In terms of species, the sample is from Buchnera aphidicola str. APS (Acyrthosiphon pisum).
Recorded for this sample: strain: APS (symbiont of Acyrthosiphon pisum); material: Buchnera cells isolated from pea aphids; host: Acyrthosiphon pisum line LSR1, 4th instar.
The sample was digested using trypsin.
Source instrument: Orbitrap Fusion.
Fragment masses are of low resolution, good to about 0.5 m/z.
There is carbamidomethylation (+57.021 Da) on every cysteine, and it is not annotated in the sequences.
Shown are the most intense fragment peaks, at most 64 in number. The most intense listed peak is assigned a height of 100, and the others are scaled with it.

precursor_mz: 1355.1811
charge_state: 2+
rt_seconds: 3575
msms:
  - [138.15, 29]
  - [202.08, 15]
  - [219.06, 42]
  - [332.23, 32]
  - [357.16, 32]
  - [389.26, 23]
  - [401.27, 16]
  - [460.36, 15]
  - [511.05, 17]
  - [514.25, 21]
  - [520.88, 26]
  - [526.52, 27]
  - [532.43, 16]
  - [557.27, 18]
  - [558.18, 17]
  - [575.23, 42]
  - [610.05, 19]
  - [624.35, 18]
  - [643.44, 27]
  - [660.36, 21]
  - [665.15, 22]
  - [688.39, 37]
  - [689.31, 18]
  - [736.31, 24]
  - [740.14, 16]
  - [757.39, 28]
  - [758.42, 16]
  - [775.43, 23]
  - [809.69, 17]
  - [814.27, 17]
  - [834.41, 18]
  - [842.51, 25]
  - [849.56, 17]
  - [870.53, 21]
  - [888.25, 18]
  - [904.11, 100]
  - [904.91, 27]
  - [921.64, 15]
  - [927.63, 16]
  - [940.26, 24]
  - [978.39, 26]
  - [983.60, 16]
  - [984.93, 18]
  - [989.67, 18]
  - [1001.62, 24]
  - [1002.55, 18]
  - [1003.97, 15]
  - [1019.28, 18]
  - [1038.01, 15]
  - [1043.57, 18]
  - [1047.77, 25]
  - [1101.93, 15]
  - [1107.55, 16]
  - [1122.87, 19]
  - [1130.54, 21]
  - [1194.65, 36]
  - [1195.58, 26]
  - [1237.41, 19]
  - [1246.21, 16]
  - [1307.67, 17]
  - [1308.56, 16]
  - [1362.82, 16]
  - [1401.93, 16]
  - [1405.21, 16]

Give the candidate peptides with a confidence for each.
AM(ox)LQDISILTGGSVISEELAM(ox)ELEK (99%)

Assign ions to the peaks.
575.23: b5
219.06: b2
688.39: b6
1194.65: y10
332.23: b3
757.39: b7-H2O
978.39: y8
1195.58: y10 13C
736.31: y6
1001.62: b9
775.43: b7
389.26: y3
660.36: a6
870.53: b8-H2O
557.27: b5-H2O
689.31: b6 13C
1002.55: b9 13C
849.56: y7
1307.67: y11
983.60: b9-H2O
1308.56: y11 13C
1107.55: y9
1246.21: y23(2+)
460.36: b4